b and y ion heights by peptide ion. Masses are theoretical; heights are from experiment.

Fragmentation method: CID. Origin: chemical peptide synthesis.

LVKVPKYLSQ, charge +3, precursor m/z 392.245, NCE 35
147.08, 32% y1
171.13, 3% b3 2+
213.16, 36% b2
220.67, 2% b4 2+
234.11, 27% y2
319.68, 5% y5 2+
333.24, 11% b6 2+
341.25, 17% b3
347.19, 8% y3
368.21, 13% y6 2+
414.77, 6% b7 2+
417.74, 3% y7 2+
440.32, 19% b4
471.31, 65% b8 2+
481.79, 68% y8 2+
510.26, 6% y4
514.83, 100% b9 2+
531.32, 59% y9 2+
537.38, 3% b5
638.35, 10% y5
735.40, 6% y6

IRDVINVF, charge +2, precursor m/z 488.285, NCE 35
166.09, 28% y1
265.15, 9% y2
270.19, 1% b2
356.21, 6% b6 2+
379.20, 6% y3
385.22, 2% b3
405.75, 100% b7 2+
431.74, 2% y7 2+
597.37, 14% b5
711.41, 25% b6
810.48, 73% b7

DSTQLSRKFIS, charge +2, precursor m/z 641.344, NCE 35
203.07, 2% b2
219.13, 2% y2
304.11, 1% b3
366.20, 2% y3
432.17, 7% b4
458.75, 3% b8 2+
489.79, 6% y8 2+
494.30, 6% y4
532.28, 97% b9 2+
540.31, 20% y9 2+
545.26, 18% b5
583.83, 80% y10 2+
588.82, 100% b10 2+
632.29, 75% b6
650.40, 6% y5
737.43, 33% y6
788.39, 18% b7
850.51, 23% y7
916.48, 35% b8
978.57, 8% y8
1063.55, 8% b9
1079.62, 2% y9

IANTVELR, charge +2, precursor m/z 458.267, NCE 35
175.12, 4% y1
185.13, 37% b2
288.20, 17% y2
299.17, 10% b3
366.21, 16% y6 2+
400.22, 30% b4
401.72, 4% y7 2+
417.25, 52% y3
499.29, 17% b5
516.31, 42% y4
617.36, 29% y5
628.33, 4% b6
731.40, 100% y6
741.41, 2% b7
802.44, 16% y7

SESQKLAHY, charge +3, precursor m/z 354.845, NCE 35
182.08, 6% y1
217.08, 21% b2
252.13, 4% y4 2+
280.64, 2% b5 2+
316.18, 2% y5 2+
319.14, 1% y2
337.18, 7% b6 2+
390.18, 4% y3
423.73, 100% y7 2+
432.17, 4% b4
441.23, 11% b8 2+
488.25, 10% y8 2+
503.26, 3% y4
631.36, 1% y5

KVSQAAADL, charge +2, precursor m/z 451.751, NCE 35
132.10, 11% y1
228.17, 9% b2
247.13, 64% y2
257.65, 4% b5 2+
293.17, 3% b6 2+
315.20, 7% b3
318.17, 34% y3
328.69, 13% b7 2+
386.20, 38% b8 2+
389.20, 20% y4
443.26, 71% b4
460.24, 11% y5
514.30, 26% b5
585.34, 77% b6
588.30, 8% y6
656.37, 99% b7
675.33, 17% y7
771.40, 100% b8
774.40, 15% y8

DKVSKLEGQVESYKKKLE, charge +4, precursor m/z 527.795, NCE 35
215.81, 1% y5 3+
244.13, 3% b2
261.14, 1% y2
336.21, 1% b6 2+
343.20, 3% b3
389.24, 2% y3
400.73, 2% b7 2+
404.75, 2% y6 2+
430.23, 3% b4
448.27, 19% y7 2+
512.79, 2% y8 2+
517.33, 5% y4
558.32, 3% b5
560.32, 10% y14 3+
562.32, 3% y9 2+
573.98, 2% b15 3+
589.33, 35% y15 3+
607.32, 3% b11 2+
616.68, 14% b16 3+
622.35, 100% y16 3+
626.35, 3% y10 2+
645.43, 4% y5
650.84, 2% b12 2+
654.86, 18% y11 2+
665.05, 1% y17 3+
719.38, 16% y12 2+
775.92, 18% y13 2+
839.97, 3% y14 2+
883.49, 2% y15 2+

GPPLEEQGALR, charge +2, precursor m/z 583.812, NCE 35
175.12, 3% y1
252.13, 6% b3
288.20, 8% y2
337.19, 10% y6 2+
359.24, 6% y3
365.22, 12% b4
416.26, 27% y4
494.26, 23% b5
506.77, 54% y9 2+
544.32, 22% y5
555.30, 13% y10 2+
623.30, 11% b6
673.36, 42% y6
751.36, 14% b7
802.41, 46% y7
808.38, 3% b8
879.42, 8% b9
915.49, 16% y8
992.50, 11% b10
1012.54, 100% y9